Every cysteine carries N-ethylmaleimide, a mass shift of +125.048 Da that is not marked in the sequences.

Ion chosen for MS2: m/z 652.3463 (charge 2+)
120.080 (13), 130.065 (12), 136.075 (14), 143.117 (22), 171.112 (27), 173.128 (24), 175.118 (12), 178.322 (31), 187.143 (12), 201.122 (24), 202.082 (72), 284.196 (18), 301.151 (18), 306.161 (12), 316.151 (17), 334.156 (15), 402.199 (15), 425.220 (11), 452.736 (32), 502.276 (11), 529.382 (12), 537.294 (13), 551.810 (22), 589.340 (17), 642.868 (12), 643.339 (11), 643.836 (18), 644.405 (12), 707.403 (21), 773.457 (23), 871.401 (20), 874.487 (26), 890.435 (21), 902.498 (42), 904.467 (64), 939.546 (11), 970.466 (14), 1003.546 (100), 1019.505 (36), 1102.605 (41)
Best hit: SNVTEEDILRK
P(correct): 0.99
Other possibilities: none
Mods: none; Chemical formula: C54H94N16O21; Calculated mass: 1302.6779 Da; Error: +0.1 ppm; Intensity explained: 47%; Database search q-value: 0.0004; Protein: cytochrome-b5 reductase (FGENESH: predicted gene_7.5, A0A0K3CDE6); Residues: 257-267; Precursor neutral mass: 1302.678 Da; Peptide ends: one end was not made by the enzyme; Residues the ladder does not order: S1-N2, I8-K11
What each peak is:
1003.546 → y(8)
202.082 → b(2)
902.498 → y(7)
1102.605 → y(9)
173.128 → VT-CO internal
201.122 → VT internal
773.457 → y(6)
551.810 → y(9) 2+
301.151 → b(3)
643.836 → precursor-NH3 2+
402.199 → b(4)
529.382 → y(4)
644.405 → y(5)
643.339 → precursor-H2O 2+
502.276 → y(8) 2+

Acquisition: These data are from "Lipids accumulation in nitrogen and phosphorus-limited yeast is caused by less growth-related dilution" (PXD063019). The study covers Yarrowia lipolytica and Rhodotorula toruloides. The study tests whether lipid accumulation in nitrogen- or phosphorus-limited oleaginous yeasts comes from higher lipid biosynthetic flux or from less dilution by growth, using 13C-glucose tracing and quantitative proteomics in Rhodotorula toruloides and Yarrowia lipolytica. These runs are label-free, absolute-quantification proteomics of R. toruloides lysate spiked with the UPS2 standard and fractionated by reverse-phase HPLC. Sample conditions: strain: IFO0880; material: cells; method: label-free data-dependent acquisition, Orbitrap Fusion Lumos. Enzymatic digestion was performed using trypsin. Fragmentation technique: HCD.